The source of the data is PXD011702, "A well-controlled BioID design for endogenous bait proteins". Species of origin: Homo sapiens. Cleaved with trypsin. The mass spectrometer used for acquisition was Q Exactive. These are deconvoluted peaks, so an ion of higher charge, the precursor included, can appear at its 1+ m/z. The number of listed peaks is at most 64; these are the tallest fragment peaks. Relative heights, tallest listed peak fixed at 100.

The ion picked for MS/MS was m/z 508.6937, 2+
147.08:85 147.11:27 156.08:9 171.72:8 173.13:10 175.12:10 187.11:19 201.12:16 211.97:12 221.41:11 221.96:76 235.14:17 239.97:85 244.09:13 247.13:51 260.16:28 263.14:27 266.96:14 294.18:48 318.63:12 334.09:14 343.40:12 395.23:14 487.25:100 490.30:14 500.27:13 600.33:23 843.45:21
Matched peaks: -
Best hit: unknown